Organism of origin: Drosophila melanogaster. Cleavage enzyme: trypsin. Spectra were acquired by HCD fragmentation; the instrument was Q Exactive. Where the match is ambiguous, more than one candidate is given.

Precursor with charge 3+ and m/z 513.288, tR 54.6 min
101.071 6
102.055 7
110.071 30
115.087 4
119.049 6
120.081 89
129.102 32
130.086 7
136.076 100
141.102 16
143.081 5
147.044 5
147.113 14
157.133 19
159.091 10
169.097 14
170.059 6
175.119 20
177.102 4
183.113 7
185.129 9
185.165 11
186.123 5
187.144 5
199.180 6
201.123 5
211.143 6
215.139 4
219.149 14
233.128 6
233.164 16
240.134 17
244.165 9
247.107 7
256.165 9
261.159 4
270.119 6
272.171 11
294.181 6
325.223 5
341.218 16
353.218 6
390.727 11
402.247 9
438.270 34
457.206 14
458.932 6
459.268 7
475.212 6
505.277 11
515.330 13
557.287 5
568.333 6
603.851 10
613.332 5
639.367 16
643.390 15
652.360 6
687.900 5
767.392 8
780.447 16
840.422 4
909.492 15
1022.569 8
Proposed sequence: YPAALLEHQIQVR
How sure: very strong
Mods: none
Elemental formula: C70H112N20O19
Monoisotopic mass: 1536.8413 Da
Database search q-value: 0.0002
Precursor neutral mass: 1536.842 Da
Annotated peaks:
* 101.071 = imm(Q)
* 102.055 = imm(E)
* 110.071 = imm(H)
* 136.076 = imm(Y)
* 175.119 = y1
* 233.128 = a2
* 240.134 = int. PAA
* 256.165 = int. AAL
* 341.218 = int. IQV
* 353.218 = int. PAAL
* 390.727 = y6++
* 402.247 = y3
* 458.932 = y12+++
* 459.268 = y12+++ 13C
* 515.330 = y4
* 568.333 = y9++
* 603.851 = y10++
* 639.367 = y11++
* 643.390 = y5
* 687.900 = y12++
* 780.447 = y6
* 909.492 = y7
* 1022.569 = y8